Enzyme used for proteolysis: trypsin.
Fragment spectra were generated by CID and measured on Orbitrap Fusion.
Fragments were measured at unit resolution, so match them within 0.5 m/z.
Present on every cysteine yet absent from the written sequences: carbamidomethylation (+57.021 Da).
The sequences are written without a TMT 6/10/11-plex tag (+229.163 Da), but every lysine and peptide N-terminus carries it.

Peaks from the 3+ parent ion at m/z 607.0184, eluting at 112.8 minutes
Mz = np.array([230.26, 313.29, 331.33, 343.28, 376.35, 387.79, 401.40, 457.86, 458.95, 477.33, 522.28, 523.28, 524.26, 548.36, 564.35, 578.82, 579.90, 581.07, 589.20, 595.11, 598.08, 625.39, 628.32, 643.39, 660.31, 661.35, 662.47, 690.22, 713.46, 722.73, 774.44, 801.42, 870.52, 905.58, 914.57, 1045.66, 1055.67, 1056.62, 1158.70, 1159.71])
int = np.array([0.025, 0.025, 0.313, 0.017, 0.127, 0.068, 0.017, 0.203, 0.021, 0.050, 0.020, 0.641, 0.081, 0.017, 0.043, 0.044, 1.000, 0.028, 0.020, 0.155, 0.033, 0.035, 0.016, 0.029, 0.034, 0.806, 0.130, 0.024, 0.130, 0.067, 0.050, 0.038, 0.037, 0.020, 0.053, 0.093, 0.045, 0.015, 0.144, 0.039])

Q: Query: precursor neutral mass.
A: 1818.033 Da, where the mass equals 3 times (m/z − 1.00728).

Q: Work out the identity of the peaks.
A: 331.33 -> y4++ | 376.35 -> y1 | 387.79 -> y5++ | 457.86 -> b7++ | 477.33 -> y2 | 523.28 -> b8++ | 564.35 -> y3 | 579.90 -> b9++ | 643.39 -> y4-H2O | 661.35 -> y4 | 662.47 -> y4 iso1 | 713.46 -> b12-H2O++ | 774.44 -> y5 | 801.42 -> b6 | 905.58 -> y6 | 914.57 -> b7 | 1045.66 -> b8 | 1158.70 -> b9 | 1159.71 -> b9 iso1

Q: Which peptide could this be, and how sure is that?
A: SGQIADIMLPSTK, probability 99%

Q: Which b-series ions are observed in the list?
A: b6, b7, b8 and b9.